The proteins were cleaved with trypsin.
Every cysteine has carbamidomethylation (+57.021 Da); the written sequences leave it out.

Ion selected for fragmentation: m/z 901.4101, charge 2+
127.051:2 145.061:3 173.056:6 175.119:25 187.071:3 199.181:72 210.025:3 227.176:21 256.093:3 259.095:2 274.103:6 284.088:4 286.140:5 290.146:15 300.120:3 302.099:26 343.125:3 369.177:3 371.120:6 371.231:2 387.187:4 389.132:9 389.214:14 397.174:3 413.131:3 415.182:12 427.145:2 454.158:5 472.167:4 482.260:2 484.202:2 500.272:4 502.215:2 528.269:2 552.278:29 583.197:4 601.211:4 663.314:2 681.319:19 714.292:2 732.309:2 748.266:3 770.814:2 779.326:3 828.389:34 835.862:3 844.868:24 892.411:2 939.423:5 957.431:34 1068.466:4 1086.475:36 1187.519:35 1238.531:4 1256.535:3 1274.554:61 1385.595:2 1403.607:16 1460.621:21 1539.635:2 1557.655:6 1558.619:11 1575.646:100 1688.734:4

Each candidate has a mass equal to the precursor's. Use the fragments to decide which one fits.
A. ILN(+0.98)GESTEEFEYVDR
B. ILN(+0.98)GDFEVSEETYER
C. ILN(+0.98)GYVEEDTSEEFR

Pick A, ILN(+0.98)GESTEEFEYVDR.

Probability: 0.99
Peak labels: internal N(+0.98)G-CO 145.061, internal N(+0.98)G 173.056, y1 175.119, internal GE 187.071, a2 199.181, b2 227.176, internal GES-H2O 256.093, internal EE 259.095, internal GES 274.103, internal N(+0.98)GE-H2O 284.088, internal LN(+0.98)G 286.140, y2 290.146, internal N(+0.98)GE 302.099, internal N(+0.98)GES 389.132, y3 389.214, internal LN(+0.98)GE 415.182, a5 500.272, b5 528.269, y4 552.278, y5-H2O 663.314, y5 681.319, y13-H2O 2+ 779.326, y6 828.389, y14-H2O 2+ 835.862, y14 2+ 844.868, prec-H2O 2+ 892.411, y7-H2O 939.423, y7 957.431, y8-H2O 1068.466, y8 1086.475, y9 1187.519, y10-H2O 1256.535, y10 1274.554, y11-H2O 1385.595, y11 1403.607, y12 1460.621, y13-NH3 1558.619, y13 1575.646, y14 1688.734